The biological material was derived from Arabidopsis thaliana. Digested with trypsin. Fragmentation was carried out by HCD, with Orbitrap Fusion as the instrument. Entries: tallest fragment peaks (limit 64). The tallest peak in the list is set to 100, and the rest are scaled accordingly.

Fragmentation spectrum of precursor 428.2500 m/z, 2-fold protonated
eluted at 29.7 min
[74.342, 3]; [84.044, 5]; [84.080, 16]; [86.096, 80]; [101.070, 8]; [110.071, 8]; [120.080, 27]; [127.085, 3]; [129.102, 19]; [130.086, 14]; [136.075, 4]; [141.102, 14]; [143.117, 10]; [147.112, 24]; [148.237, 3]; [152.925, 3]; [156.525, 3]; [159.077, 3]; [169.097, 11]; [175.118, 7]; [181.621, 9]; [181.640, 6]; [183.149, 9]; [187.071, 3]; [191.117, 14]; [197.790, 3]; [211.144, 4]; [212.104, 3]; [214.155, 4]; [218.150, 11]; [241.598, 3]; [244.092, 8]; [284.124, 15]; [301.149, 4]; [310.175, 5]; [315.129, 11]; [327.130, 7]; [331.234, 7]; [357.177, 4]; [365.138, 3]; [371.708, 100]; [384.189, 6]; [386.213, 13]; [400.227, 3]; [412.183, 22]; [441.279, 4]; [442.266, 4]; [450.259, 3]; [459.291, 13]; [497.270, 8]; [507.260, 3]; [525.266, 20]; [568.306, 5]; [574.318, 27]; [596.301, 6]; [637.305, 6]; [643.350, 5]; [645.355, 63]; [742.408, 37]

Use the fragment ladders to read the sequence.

The precursor appears at m/z 428.2500 with charge 2+; its neutral mass is 854.485 Da.

y ions read from the C-terminal end; the starting point is water plus a proton (19.018):
y1 147.112: +128.094 = K
y2 218.150: +71.038 = A
y3 331.234: +113.084 = L/I
y4 459.291: +128.057 = Q
y5 574.318: +115.027 = D
y6 645.355: +71.037 = A
y7 742.408: +97.053 = P
From the final y ion to the full peptide (MH+): 113.08 = L/I

With a proton (1.007) as the starting point, the b ladder from the N-terminus reads:
b2 211.144: +210.137 = maybe L/I + P; order not shown
b? 525.266: +314.122 = maybe Q + W; order not shown
From the final b ion to the whole peptide (MH+ minus water): 312.22 = maybe R + R

The matched peptide is LPADQLAK, calculated mass 854.486 Da. Note that the steps do not separate L from I.

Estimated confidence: secure
Peak assignments:
147.112  y1
218.150  y2
331.234  y3
459.291  y4
574.318  y5
645.355  y6
742.408  y7
371.708  y7++
211.144  b2
525.266  b5
129.102  y1-H2O
130.086  y1-NH3
441.279  y4-H2O
442.266  y4-NH3
507.260  b5-H2O
183.149  a2
497.270  a5
141.102  PA-CO internal
159.077  AD-CO internal
169.097  PA internal
187.071  AD internal
244.092  DQ internal
284.124  PAD internal
315.129  ADQ internal
357.177  DQL internal
412.183  PADQ internal
596.301  PADQLA internal
84.044  Imm-Q-NH3
84.080  Imm-K-NH3
86.096  Imm-L/I
101.070  Imm-Q